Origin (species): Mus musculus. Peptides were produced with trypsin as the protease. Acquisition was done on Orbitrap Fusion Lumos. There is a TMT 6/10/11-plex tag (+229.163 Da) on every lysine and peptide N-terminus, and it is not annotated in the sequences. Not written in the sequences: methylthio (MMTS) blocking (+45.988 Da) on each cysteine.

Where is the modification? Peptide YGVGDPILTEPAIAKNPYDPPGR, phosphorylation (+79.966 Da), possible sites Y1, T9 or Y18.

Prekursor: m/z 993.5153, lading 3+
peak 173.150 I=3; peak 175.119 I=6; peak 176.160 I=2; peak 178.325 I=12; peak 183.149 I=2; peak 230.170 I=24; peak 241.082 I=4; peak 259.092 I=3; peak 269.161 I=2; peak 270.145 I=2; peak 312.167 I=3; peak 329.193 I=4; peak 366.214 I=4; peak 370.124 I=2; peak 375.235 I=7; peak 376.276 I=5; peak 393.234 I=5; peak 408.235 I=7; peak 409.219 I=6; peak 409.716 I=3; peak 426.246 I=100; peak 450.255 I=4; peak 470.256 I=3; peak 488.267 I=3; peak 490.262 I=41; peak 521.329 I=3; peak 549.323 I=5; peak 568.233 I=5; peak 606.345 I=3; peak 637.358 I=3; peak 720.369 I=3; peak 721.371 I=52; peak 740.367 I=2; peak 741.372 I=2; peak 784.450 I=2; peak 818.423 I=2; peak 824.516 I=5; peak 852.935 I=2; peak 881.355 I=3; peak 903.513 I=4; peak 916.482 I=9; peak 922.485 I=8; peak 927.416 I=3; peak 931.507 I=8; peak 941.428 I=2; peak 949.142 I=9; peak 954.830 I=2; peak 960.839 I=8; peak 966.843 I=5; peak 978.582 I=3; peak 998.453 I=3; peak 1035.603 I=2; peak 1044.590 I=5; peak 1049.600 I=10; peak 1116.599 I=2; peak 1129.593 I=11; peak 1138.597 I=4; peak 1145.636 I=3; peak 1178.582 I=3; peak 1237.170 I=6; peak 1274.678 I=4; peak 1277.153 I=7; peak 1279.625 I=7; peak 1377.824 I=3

Take y7 at 881.355, b16++ at 1049.600 and b10 at 1274.678: this evidence fits Y18 and not T9. On the basis of b5 at 721.371, b7 at 931.507 and b16++ at 1049.600, the site that fits is Y18, not Y1. Y18 is the modified position, so the peptide reads YGVGDPILTEPAIAKNPY[Phospho]DPPGR.

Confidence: very high
Fragment assignments: 175.12 = y1; 230.17 = cleaved tag; 312.17 = y3-NH3; 329.19 = y3; 393.23 = b1; 408.24 = y4-H2O; 409.22 = y4-NH3; 426.25 = y4; 450.26 = b2; 521.33 = a3; 549.32 = b3; 606.35 = b4; 721.37 = b5; 818.42 = b6; 824.52 = internal PAIAKN; 852.94 = y13++; 881.36 = y7; 903.51 = a7; 931.51 = b7; 1044.59 = b8; 1049.60 = b16++; 1129.59 = y18++; 1145.64 = b9; 1178.58 = y19-NH3++; 1274.68 = b10; 1277.15 = b19++